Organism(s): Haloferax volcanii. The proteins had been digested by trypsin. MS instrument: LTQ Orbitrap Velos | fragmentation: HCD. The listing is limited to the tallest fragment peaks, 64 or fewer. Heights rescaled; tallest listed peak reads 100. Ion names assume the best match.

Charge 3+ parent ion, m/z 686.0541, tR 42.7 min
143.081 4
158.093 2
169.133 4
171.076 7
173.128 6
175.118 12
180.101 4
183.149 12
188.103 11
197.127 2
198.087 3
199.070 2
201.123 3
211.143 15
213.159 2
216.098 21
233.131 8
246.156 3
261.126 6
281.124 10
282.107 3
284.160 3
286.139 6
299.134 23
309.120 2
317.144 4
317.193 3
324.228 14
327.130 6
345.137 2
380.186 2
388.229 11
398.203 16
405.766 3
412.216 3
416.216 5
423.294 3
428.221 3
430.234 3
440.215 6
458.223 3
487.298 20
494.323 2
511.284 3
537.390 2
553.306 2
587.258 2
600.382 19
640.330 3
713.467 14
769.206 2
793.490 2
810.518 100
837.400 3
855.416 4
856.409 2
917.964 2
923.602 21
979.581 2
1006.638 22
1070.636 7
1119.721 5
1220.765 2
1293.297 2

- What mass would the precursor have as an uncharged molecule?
  First m/z − 1.00728, then × 3: 2055.140 Da.

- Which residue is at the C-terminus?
  Arginine, i.e. R.

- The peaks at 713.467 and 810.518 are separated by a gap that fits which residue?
  The step is 97.051; proline (P) has residue mass 97.053 and matches it.

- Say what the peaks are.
  y1 +R	175.118
y2 +A	246.156
y3 +A	317.193
y4 +A	388.229
y5 +V	487.298
y6 +L	600.382
y7 +L	713.467
y8 +P	810.518
y8²⁺	405.766
y9 +L	923.602
y10 +M(ox)	1070.636
b2 +NT	216.098
b3 +T	317.144
b4 +V	416.216
y1-NH3	158.093
y8-NH3	793.490
y10-CH4SO	1006.638
y11-CH4SO	1119.721
y12-CH4SO	1220.765
b2-H2O	198.087
b2-NH3	199.070
b3-H2O	299.134
b4-H2O	398.203
b5-H2O	511.284
b9-H2O	855.416
b9-NH3	856.409
a2	188.103
internal AA	143.081
internal TV-CO	173.128
internal LP-CO	183.149
internal TV	201.123
internal LP	211.143
internal VL	213.159
internal IM(ox)-CO	233.131
internal IM(ox)	261.126
internal LGD	286.139
internal LPL	324.228
internal PLLV	423.294

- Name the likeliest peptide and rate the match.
  1. NTTVLGDATIM(ox)LPLLVAAAR, probability 0.99

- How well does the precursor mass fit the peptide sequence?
  The error is +0.3 ppm, given a calculated m/z of 686.0539.